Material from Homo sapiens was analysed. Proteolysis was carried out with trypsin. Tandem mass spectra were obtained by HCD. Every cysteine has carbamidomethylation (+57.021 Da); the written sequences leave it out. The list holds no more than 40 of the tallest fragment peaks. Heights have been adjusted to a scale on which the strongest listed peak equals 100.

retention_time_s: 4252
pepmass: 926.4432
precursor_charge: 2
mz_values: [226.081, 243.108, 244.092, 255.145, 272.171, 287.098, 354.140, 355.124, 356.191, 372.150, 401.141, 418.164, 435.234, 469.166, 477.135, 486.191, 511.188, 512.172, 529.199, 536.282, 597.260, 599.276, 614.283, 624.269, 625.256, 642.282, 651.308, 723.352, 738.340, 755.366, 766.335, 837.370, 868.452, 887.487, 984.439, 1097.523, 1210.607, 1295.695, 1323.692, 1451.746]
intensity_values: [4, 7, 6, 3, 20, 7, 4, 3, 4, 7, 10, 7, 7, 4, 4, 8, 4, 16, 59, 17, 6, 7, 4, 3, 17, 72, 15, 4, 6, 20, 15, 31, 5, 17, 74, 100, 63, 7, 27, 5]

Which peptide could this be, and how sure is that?
[Carbamyl]-NENQLIIFADDTYPR - 99%

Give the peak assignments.
* 226.08 = int. EN-H2O
* 243.11 = int. NQ
* 244.09 = int. EN
* 255.15 = y2-NH3
* 272.17 = y2
* 287.10 = b2
* 354.14 = int. ENQ-H2O
* 356.19 = int. NQL
* 372.15 = int. ENQ
* 401.14 = b3
* 435.23 = y3
* 511.19 = b4-H2O
* 512.17 = b4-NH3
* 529.20 = b4
* 536.28 = y4
* 614.28 = a5
* 624.27 = b5-H2O
* 625.26 = b5-NH3
* 642.28 = b5
* 651.31 = y5
* 738.34 = b6-NH3
* 755.37 = b6
* 766.34 = y6
* 837.37 = y7
* 868.45 = b7
* 984.44 = y8
* 1097.52 = y9
* 1210.61 = y10
* 1323.69 = y11
* 1451.75 = y12

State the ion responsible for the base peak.
m/z: 1097.523 | Ion: y9 | Description: the last 9 residues (IFADDTYPR), charge 1+